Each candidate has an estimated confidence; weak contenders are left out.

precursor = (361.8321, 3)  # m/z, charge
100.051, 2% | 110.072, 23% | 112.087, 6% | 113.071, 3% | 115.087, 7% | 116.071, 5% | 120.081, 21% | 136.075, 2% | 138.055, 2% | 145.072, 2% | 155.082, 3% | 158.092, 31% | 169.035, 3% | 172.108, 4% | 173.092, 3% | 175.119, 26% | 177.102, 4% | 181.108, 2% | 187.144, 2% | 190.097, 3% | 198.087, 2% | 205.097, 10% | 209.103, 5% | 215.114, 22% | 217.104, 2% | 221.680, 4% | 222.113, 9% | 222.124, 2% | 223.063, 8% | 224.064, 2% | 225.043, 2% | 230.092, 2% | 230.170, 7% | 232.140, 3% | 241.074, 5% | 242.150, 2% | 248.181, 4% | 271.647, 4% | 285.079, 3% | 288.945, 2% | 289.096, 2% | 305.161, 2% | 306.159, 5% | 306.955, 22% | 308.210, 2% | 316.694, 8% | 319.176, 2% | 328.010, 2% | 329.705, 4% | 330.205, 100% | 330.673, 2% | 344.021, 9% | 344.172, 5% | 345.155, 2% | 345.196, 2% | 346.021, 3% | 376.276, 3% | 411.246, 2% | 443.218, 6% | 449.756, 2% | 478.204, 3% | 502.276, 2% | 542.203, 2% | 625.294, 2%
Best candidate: HAM[Oxidation]ADVHMR, 95%
Mods: oxidation on M3
Elemental formula: C43H70N16O13S2
Calculated monoisotopic mass: 1082.4750 Da
Mass error: -0.5 ppm
Share of listed intensity explained: 28%
Organism: Oceanidesulfovibrio marinus
Measured neutral mass: 1082.474 Da
Annotation: Imm-H (110.07), Imm-R-NH3 (112.09), y2-NH3(2+) (145.07), y1-NH3 (158.09), y1 (175.12), a2 (181.11), b2 (209.10), y3(2+) (222.11), y4(2+) (271.65), y2 (306.16), y3 (443.22), b5-CH4SO (478.20), b5 (542.20)

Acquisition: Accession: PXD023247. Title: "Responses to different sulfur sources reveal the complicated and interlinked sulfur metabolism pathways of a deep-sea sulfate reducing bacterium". The sample under study is from Oceanidesulfovibrio marinus. The sample: run type: fraction series; strain: CS1; material: cells. The protein sample was treated with trypsin for digestion. The instrument in this experiment was Q Exactive Plus; ions were fragmented by HCD.